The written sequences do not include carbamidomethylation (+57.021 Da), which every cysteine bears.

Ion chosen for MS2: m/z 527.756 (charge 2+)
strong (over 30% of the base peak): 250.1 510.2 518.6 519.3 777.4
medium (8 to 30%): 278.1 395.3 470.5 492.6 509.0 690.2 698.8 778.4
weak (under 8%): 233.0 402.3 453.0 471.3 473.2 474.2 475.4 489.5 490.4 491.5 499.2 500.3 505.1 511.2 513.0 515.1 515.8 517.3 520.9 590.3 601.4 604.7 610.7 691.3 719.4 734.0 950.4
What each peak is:
y7	777.4
y8 2+	470.5
b2	278.1
a2	250.1
y6 or b6-H2O	690.2
precursor-H2O 2+	518.6
y7 iso1	778.4
Proposed sequence: NYSDDLLSK 90%
Modified residues: none
Elemental formula: C45H71N11O18
Theoretical neutral mass: 1053.4979 Da
Share of listed intensity explained: 47%
Bonds covered: 2 of 8
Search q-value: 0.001
Protein: Uncharacterized protein (A0A8W8KRH6)
Position in protein: 154-162
Taxon: Magallana gigas
Precursor neutral mass: 1053.497 Da
Residues the ladder does not order: S3-K9

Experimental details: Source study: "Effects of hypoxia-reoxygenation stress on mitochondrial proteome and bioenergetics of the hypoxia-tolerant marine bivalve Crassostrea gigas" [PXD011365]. organism=Magallana gigas. Recorded for this sample: material: gill mitochondria; extract: phosphoprotein-enriched mitochondrial proteins. Proteins were proteolysed with trypsin. Fragment masses are of low resolution, good to about 0.5 m/z.